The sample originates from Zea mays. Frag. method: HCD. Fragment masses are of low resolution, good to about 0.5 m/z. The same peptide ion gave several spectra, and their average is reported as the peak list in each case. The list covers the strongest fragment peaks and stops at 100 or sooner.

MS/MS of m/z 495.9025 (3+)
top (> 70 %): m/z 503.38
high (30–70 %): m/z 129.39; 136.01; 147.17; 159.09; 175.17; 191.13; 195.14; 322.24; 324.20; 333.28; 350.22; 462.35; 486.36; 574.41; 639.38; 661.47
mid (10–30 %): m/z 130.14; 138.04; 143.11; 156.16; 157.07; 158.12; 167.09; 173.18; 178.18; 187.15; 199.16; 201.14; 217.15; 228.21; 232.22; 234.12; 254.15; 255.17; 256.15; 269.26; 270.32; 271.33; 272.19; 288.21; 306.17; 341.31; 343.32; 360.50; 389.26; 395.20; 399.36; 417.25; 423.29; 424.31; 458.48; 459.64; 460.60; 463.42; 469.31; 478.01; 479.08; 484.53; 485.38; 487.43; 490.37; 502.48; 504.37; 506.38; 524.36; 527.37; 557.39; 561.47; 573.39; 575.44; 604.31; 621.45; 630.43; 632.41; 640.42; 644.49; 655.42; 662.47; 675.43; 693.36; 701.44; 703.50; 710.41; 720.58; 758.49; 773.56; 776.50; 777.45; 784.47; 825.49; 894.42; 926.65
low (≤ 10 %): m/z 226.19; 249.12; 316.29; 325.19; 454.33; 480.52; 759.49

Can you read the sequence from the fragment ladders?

Since the precursor at m/z 495.9025 has charge 3+, its neutral mass is 1484.686 Da.

y ions read from the C-terminal end; the starting point is water plus a proton (19.018):
y1 175.17: +156.15 = R
y2 288.21: +113.04 = L/I
y4 503.38: +215.17 = possibly K/Q + S, or N + T (order not shown)
y5 574.41: +71.03 = A
y6 661.47: +87.06 = S
y7 776.50: +115.03 = D
Intact peptide (MH+) less the final y ion: 709.19 = unidentified residues

From the N-terminus, the b series, with one proton (1.007) as its origin:
b2 195.14: +194.13 = possibly G + H, or P + P (order not shown)
b3 324.20: +129.06 = E
b4 423.29: +99.09 = V
b5 524.36: +101.07 = T
b6 639.38: +115.02 = D
b7 710.41: +71.03 = A
b8 825.49: +115.08 = D

What the steps support is [194.13 Da]EVTDADSA[215.17 Da]LR; they leave the rest open. Leu and Ile weigh the same, so both are written L.

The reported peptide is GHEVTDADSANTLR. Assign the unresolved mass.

194.13 = GH (calculated 194.080)
215.17 = NT (calculated 215.091)
The whole peptide comes to 1484.686 Da, against 1484.686 measured.

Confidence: 0.99
What each peak is: 158.12 = y(1)-NH3; 175.17 = y(1); 195.14 = b(2); 288.21 = y(2); 306.17 = b(3)-H2O; 324.20 = b(3); 423.29 = b(4); 485.38 = y(4)-H2O; 486.36 = y(4)-NH3; 503.38 = y(4); 504.37 = y(4)+i; 524.36 = b(5); 557.39 = y(5)-NH3; 574.41 = y(5); 575.44 = y(5)+i; 639.38 = b(6); 640.42 = b(6)+i; 661.47 = y(6); 662.47 = y(6)+i; 710.41 = b(7); 776.50 = y(7); 777.45 = y(7)+i; 825.49 = b(8)